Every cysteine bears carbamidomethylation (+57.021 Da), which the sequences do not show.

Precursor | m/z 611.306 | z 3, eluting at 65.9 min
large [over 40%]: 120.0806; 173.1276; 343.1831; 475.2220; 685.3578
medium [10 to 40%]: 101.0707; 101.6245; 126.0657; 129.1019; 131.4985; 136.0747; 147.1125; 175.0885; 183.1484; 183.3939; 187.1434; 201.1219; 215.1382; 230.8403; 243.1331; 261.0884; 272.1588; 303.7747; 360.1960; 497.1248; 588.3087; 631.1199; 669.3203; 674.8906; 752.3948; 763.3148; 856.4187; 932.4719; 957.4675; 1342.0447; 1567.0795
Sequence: SLAMEMVLTGNPIDANR
Conf.: 0.99
Modifications: none
Molecular formula: C76H130N22O26S2
Theoretical neutral mass: 1830.8968 Da
Explained intensity: 52%
Bond coverage: 8 of 16
Measured neutral mass: 1830.896 Da
Order not fixed by the main ion series: S1-L2, M4-L8, G10-N11, A15-R17
What each peak is:
* 173.1276 = a2+
* 187.1434 = int. LT-CO
* 201.1219 = b2+
* 215.1382 = int. LT
* 261.0884 = int. ME
* 272.1588 = b3+
* 343.1831 = y6++
* 360.1960 = y3+
* 475.2220 = y4+
* 588.3087 = y5+
* 685.3578 = y6+
* 856.4187 = y8+
* 957.4675 = y9+

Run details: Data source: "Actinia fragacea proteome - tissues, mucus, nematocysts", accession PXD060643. The sample analysed here came from Actinia fragacea. Experimental condition: extract: SDT buffer protein extract, trypsin digest. The peptides result from digestion with trypsin. Acquisition instrument: Q Exactive HF.